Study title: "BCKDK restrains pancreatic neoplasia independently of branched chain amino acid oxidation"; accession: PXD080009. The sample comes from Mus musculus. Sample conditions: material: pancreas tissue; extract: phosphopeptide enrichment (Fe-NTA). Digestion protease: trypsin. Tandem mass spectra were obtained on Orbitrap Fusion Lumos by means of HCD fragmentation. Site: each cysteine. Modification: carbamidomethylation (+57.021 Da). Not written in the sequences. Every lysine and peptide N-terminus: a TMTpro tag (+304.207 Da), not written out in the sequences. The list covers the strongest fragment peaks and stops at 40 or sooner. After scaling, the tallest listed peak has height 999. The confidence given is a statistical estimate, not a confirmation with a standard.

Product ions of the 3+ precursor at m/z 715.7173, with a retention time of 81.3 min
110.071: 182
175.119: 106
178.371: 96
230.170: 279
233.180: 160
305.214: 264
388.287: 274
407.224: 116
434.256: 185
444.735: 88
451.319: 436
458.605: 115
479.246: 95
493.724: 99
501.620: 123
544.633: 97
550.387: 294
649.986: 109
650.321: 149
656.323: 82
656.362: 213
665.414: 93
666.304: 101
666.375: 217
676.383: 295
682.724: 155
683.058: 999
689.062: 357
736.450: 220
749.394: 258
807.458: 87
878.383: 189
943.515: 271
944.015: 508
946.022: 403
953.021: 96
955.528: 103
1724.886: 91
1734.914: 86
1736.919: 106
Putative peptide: EKGGFS[Phospho]DADVK (99%)
Modified residues: phosphorylation on S6
Monoisotopic mass: 2144.1336 Da
Precursor mass error: -1.7 ppm
Species: Mus musculus
Stretches of unproven order: K2-D7
Fragment ions:
m/z 305.214: intact tag
m/z 434.256: b1
m/z 451.319: y1
m/z 550.387: y2
m/z 656.362: b7-H3PO4^2
m/z 665.414: y3
m/z 683.058: precursor-H3PO4^3
m/z 736.450: y4
m/z 749.394: b9-H3PO4^2
m/z 807.458: y10-H3PO4^2